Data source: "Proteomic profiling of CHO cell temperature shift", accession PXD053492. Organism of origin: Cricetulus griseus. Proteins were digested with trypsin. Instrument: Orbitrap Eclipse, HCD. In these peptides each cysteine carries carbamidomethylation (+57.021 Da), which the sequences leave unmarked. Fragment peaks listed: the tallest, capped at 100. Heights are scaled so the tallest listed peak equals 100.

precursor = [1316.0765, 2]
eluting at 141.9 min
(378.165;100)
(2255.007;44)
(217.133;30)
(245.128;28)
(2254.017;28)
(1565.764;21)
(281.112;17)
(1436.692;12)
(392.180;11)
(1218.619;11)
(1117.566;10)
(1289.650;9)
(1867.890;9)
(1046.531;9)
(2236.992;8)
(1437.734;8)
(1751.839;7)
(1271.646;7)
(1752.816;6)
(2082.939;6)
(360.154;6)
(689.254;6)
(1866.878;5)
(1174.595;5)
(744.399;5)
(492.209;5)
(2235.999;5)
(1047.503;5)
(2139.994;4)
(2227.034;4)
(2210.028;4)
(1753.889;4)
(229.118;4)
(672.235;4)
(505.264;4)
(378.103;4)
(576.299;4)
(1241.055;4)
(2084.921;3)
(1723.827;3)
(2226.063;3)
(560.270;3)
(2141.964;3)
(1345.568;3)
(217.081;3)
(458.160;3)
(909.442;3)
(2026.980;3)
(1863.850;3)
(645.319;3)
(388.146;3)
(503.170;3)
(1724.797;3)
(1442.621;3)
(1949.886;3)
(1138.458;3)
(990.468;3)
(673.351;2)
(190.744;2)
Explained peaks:
- 281.112: y(2) +FD
- 378.165: y(3) +P
- 492.209: y(4) +N
- 229.118: b(2) +DL
- 392.180: b(3) +Y
- 505.264: b(4) +L
- 576.299: b(5) +A
- 1046.531: b(9)
- 1117.566: b(10) +A
- 1218.619: b(11) +T
- 1289.650: b(12) +A
- 645.319: b(12)(2+)
- 1565.764: b(14) +FE
- 1751.839: b(15) +W
- 1866.878: b(16) +D
- 2082.939: b(18) +TD
- 2254.017: b(20) +GN
- 360.154: y(3)-H2O
- 744.399: b(7)-H2O
- 1271.646: b(12)-H2O
- 1949.886: b(17)-H2O
- 2235.999: b(20)-H2O
- 2236.992: b(20)-NH3
- 1241.055: b(22)-NH3(2+)
- 217.081: int(DT)
- 217.133: int(PF-CO)
- 245.128: int(PF)
- 388.146: int(TDGN)
- 1867.890: b(16) M+1
- 2255.007: b(20) M+1
Top hit: DLYLASVFHATAFEWDTDGNPFD - 0.99
Elemental formula: C122H163N27O39 | Theoretical neutral mass: 2630.1601 Da | Precursor error: -8.2 ppm | Share of listed intensity explained: 78% | Cleavages seen: 15 of 22 | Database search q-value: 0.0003 | Cleavage: one end was not made by the enzyme